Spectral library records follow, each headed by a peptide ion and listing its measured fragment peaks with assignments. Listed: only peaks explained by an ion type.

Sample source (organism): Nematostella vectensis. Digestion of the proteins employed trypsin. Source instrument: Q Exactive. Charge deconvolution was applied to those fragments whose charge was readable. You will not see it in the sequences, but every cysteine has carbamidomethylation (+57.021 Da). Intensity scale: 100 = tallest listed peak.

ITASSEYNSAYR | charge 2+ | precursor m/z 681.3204
131.082	4	AS-CO internal
136.076	2	imm(Y)
145.097	13	TA-CO internal
159.076	7	AS internal
173.092	15	TA internal
175.119	15	y(1)+
187.144	55	a(2)+
197.128	56	b(2)-H2O+
215.139	41	b(2)+
217.082	5	SE internal
242.113	4	TAS-H2O internal
260.124	4	TAS internal
268.165	31	b(3)-H2O+
286.103	4	SSE-H2O internal
286.177	3	b(3)+
304.114	1	SSE internal
338.183	6	y(2)+
355.196	3	b(4)-H2O+
373.209	3	b(4)+
409.218	5	y(3)+
496.250	13	y(4)+
529.733	4	y(9)-H2O++
571.271	2	b(6)-H2O+
593.272	1	y(5)-NH3+
610.294	25	y(5)+
615.773	4	y(11)-H2O++
672.320	8	precursor-H2O++
773.357	56	y(6)+
902.398	31	y(7)+
971.428	1	y(8)-H2O+
989.430	60	y(8)+
1076.464	73	y(9)+
1129.489	10	y(10)-H2O+
1147.502	100	y(10)+
1230.534	3	y(11)-H2O+
1248.549	27	y(11)+
Posterior probability: 99%

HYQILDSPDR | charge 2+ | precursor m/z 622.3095
86.097	25	imm(L/I)
101.071	7	imm(Q)
110.072	79	imm(H)
112.087	3	imm(R-NH3)
136.076	100	imm(Y)
157.108	3	y(1)-H2O+
158.092	6	y(1)-NH3+
175.119	34	y(1)+
273.134	33	a(2)+
301.129	37	b(2)+
411.177	15	b(3)-H2O+
429.188	3	b(3)+
474.230	33	y(4)+
542.270	8	b(4)+
589.256	3	y(5)+
702.345	11	y(6)+
815.423	12	y(7)+
925.471	2	y(8)-H2O+
943.483	34	y(8)+
1106.547	15	y(9)+
Posterior probability: 99%

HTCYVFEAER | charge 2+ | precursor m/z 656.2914
102.056	2	imm(E)
110.072	100	imm(H)
120.081	7	imm(F)
133.043	3	imm(C(cam))
136.076	13	imm(Y)
157.109	1	y(1)-H2O+
158.093	4	y(1)-NH3+
175.119	23	y(1)+
211.119	6	a(2)+
221.103	1	b(2)-H2O+
239.114	32	b(2)+
375.200	7	y(3)+
504.244	1	y(4)+
651.309	10	y(5)+
750.378	11	y(6)+
913.440	14	y(7)+
1073.471	38	y(8)+
1156.509	1	y(9)-H2O+
1174.520	31	y(9)+
Posterior probability: 99%

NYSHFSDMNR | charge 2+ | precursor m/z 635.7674
110.072	58	imm(H)
112.087	3	imm(R-NH3)
120.081	13	imm(F)
136.076	28	imm(Y)
175.119	19	y(1)+
250.118	53	a(2)+
278.113	25	b(2)+
365.145	4	b(3)+
372.168	3	SHF internal
420.202	34	y(3)+
474.210	3	a(4)+
484.190	6	b(4)-H2O+
487.192	4	HFSD internal
488.208	7	y(8)-H2O++
488.708	7	y(8)-H2O++ isotope
502.200	7	b(4)+
535.230	3	y(4)+
622.260	46	y(5)+
769.328	82	y(6)+
906.388	91	y(7)+
993.419	100	y(8)+
1156.487	14	y(9)+
Posterior probability: 99%

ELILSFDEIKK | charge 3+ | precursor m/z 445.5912
102.055	6	a(1)+
120.081	72	imm(F)
129.102	33	y(1)-H2O+
130.086	9	y(1)-NH3+
147.113	16	y(1)+
215.139	27	a(2)+
225.123	10	b(2)-H2O+
243.134	8	b(2)+
275.208	12	y(2)+
338.207	10	b(3)-H2O+
350.136	3	SFD internal
388.294	6	y(3)+
392.144	4	FDE internal
479.178	7	SFDE internal
481.269	4	y(8)-H2O++
499.323	3	y(4)-H2O+
517.336	8	y(4)+
615.333	3	y(5)-NH3+
632.357	58	y(5)+
779.430	40	y(6)+
866.460	100	y(7)+
979.545	33	y(8)+
1092.627	4	y(9)+
Posterior probability: 99%